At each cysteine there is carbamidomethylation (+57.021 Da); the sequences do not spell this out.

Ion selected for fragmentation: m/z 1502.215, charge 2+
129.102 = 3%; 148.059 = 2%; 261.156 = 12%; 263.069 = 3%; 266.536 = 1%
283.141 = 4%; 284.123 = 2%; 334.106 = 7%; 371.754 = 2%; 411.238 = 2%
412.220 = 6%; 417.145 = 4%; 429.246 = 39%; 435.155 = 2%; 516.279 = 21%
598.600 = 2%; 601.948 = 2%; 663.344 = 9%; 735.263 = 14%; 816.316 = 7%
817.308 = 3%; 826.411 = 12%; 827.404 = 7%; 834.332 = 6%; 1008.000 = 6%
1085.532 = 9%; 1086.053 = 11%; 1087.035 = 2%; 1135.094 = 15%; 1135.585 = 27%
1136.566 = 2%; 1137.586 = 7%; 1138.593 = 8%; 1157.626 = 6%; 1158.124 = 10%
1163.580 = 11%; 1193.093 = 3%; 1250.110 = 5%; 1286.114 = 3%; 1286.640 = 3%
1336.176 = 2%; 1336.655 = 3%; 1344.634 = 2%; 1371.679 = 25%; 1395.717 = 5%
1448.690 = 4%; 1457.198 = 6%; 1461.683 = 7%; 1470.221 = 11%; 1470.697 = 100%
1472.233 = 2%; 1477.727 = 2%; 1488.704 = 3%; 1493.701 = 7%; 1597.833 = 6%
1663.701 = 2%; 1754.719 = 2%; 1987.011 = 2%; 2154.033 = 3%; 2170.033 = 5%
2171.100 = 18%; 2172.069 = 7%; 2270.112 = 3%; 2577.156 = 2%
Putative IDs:
* M(+15.99)DATANDVPSPYEVRGFPTIYFSPANK (confidence 0.90)
Molecular formula: C135H199N33O43S; Intensity explained: 38%; Protein's organism: Homo sapiens; Order not shown by the fragments: M1-D2, A5-D7, P9-F17, P18-I20, P24-A25, N26-K27
Fragment assignments:
m/z 261.156: y_2+
m/z 429.246: y_4+
m/z 516.279: y_5+
m/z 663.344: y_6+
m/z 826.411: y_7+
m/z 1137.586: y_10+
m/z 1135.094: y_20++
m/z 263.069: b_2+
m/z 334.106: b_3+
m/z 435.155: b_4+
m/z 735.263: b_7+
m/z 834.332: b_8+
m/z 129.102: y_1-H2O+
m/z 411.238: y_4-H2O+
m/z 412.220: y_4-NH3+
m/z 417.145: b_4-H2O+
m/z 816.316: b_8-H2O+
m/z 817.308: b_8-NH3+
m/z 1470.221: precursor-CH4SO++
m/z 1493.701: precursor-NH3++
m/z 283.141: int. PAN
m/z 1138.593: y_10+ 13C

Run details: The analysed material came from Homo sapiens. Enzymatic digestion was performed using trypsin. The experiment used HCD for fragmentation.